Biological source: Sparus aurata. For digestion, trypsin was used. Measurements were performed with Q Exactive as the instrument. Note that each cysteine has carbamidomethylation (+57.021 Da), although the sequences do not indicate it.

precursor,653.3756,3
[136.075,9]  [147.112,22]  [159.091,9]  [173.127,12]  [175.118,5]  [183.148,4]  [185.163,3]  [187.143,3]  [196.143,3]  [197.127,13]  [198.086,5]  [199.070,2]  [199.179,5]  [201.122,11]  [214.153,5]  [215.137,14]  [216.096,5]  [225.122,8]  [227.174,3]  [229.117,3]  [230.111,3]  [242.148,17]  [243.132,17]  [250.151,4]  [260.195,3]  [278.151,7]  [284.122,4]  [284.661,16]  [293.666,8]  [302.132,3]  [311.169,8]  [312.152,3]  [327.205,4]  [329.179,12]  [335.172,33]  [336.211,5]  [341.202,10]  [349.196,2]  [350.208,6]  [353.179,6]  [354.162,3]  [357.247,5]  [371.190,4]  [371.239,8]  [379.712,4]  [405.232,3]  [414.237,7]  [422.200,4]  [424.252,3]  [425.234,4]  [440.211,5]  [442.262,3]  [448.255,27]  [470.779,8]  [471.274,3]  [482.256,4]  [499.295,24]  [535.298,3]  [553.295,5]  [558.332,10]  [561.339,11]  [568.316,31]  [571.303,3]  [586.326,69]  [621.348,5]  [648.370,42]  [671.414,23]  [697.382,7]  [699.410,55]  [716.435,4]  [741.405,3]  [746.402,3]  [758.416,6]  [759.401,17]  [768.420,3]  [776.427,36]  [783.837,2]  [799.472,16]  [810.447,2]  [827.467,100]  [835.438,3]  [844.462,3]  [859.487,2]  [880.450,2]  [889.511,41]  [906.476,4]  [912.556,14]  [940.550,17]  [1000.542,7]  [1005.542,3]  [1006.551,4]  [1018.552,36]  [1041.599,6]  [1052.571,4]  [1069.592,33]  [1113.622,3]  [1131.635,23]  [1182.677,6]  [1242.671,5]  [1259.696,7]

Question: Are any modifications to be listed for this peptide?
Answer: No, nothing to report.

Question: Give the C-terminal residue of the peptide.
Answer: Lysine, written K.

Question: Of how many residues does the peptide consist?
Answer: It has 17 residues.

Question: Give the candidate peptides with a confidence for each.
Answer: RTLQSLQIELQSLLGMK
Probability: 0.99
Other candidates: nothing close

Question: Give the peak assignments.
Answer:
- 147.112: y1
- 173.127: int(SL-28)
- 187.143: int(TL-28)
- 197.127: int(TL-18)
- 198.086: int(QS-18)
- 199.179: int(LL-28)
- 201.122: int(SL)
- 214.153: int(LQ-28)
- 215.137: int(TL)
- 216.096: int(QS)
- 225.122: int(IE-18)
- 227.174: int(LL)
- 242.148: int(LQ)
- 243.132: int(IE)
- 250.151: b4^2
- 278.151: y2
- 284.661: b5-18^2
- 293.666: b5^2
- 311.169: int(LQS-18)
- 329.179: int(LQS)
- 335.172: y3
- 341.202: b6-18^2
- 350.208: b6^2
- 353.179: int(QIE-18)
- 371.190: int(QIE)
- 371.239: b3
- 379.712: y7-18^2
- 405.232: b7-18^2
- 414.237: b7^2
- 442.262: int(LQSL)
- 448.255: y4
- 470.779: b8^2
- 499.295: b4
- 535.298: b9^2
- 558.332: a5
- 561.339: y5
- 568.316: b5-18
- 586.326: b5
- 621.348: y11-18^2
- 648.370: y6
- 671.414: a6
- 699.410: b6
- 758.416: y7-18
- 759.401: y7-17
- 776.427: y7
- 799.472: a7
- 810.447: b7-17
- 827.467: b7
- 889.511: y8
- 912.556: a8
- 940.550: b8
- 1000.542: y9-18
- 1018.552: y9
- 1041.599: a9
- 1052.571: b9-17
- 1069.592: b9
- 1113.622: y10-18
- 1131.635: y10
- 1182.677: b10
- 1242.671: y11-17
- 1259.696: y11
Likely interfering peptide: KEDLIFIFWAPDGAPLK, 3+, precursor 654.02. Ions: y2 260.195, y3 357.247, y7 697.382, b6 746.402, y8 768.420, b7 859.487, b8 1006.551